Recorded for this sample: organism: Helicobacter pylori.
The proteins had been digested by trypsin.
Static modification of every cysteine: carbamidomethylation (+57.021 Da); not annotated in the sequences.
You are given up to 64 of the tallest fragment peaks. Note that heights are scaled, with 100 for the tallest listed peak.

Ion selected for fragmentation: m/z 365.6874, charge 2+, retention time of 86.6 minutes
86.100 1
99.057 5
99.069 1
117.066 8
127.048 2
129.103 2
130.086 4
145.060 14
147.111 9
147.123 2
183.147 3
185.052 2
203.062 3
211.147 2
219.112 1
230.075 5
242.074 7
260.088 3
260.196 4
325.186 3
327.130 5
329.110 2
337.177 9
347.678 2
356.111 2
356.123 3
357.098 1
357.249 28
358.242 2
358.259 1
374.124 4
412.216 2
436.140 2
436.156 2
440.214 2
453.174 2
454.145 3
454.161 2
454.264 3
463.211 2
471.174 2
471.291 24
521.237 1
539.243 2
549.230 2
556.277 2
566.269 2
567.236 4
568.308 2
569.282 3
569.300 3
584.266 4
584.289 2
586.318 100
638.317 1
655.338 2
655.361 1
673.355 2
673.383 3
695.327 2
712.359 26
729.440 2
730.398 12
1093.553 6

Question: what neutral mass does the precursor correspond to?
729.360 Da, the result of (m/z minus 1.00728) times 2.

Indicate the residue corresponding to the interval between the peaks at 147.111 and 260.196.
Taking the difference yields 113.085, in agreement with leucine or isoleucine (L/I), residue mass 113.084.

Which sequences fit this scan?
GSDNPLK 0.99

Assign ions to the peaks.
147.111 (y1); 260.196 (y2); 357.249 (y3); 471.291 (y4); 586.318 (y5); 673.355 (y6); 337.177 (y6^2); 145.060 (b2); 260.088 (b3); 374.124 (b4); 471.174 (b5); 584.266 (b6); 129.103 (y1-H2O); 130.086 (y1-NH3); 454.264 (y4-NH3); 568.308 (y5-H2O); 569.300 (y5-NH3); 655.338 (y6-H2O); 127.048 (b2-H2O); 242.074 (b3-H2O); 356.123 (b4-H2O); 357.098 (b4-NH3); 453.174 (b5-H2O); 454.161 (b5-NH3); 567.236 (b6-NH3); 117.066 (a2); 230.075 (internal DN); 325.186 (internal NPL); 327.130 (internal DNP); 440.214 (internal DNPL)

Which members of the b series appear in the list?
b2, b3, b4, b5 and b6.

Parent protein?
Large ribosomal subunit protein uL11 (rplK, P66052, Helicobacter pylori), residues 88 to 94.